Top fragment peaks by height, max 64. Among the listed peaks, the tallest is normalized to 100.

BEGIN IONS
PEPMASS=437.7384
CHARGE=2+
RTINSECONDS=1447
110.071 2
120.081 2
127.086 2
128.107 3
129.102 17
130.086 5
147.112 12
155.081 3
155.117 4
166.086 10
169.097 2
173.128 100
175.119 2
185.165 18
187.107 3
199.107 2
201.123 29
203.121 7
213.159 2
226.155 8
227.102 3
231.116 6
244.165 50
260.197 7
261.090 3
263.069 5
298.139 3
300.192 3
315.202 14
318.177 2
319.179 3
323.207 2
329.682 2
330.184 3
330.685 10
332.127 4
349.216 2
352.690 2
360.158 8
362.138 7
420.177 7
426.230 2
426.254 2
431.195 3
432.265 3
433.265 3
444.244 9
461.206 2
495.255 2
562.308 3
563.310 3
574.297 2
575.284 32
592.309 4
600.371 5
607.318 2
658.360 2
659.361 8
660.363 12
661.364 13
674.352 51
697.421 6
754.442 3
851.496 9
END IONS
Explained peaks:
y1: 147.112
y2: 244.165
y3: 315.202
y4: 444.244
y5: 575.284
y6: 674.352
b2: 201.123
b3: 300.192
y1-H2O: 129.102
y1-NH3: 130.086
y2-H2O: 226.155
y4-H2O: 426.230
a2: 173.128
internal AP: 169.097
internal LV-CO: 185.165
internal VM-CO: 203.121
internal LV: 213.159
internal VM: 231.116
internal ME: 261.090
internal EAP: 298.139
internal MEA: 332.127
internal VME: 360.158
internal VMEA: 431.195
Call: SLVMEAPK
Conf.: 0.99
PTMs: none
Formula: C38H67N9O12S
Calculated monoisotopic mass: 873.4630 Da
Error: -0.8 ppm
Bonds covered: 6 of 7
Source protein: Delta-sarcoglycan (SGCD, Q92629)
Position in protein: 198-205
Taxon: Homo sapiens
Precursor neutral mass: 873.462 Da
Residues whose order the peaks leave open: S1-L2
Likely also present: VM[+15.9949]DVPGPPKDLK [z=3] - y2 260.197, b3 362.138, b4 461.206, y5 600.371, y6 697.421, y7 754.442, y8 851.496

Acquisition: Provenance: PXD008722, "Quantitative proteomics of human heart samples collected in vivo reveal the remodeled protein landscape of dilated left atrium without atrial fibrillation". Biological source: Homo sapiens. Experimental condition: material: right atrium biopsy; clinical group: mitral valve regurgitation; fraction: 12. For digestion, trypsin was used. Instrument: Q Exactive (fragmentation by HCD).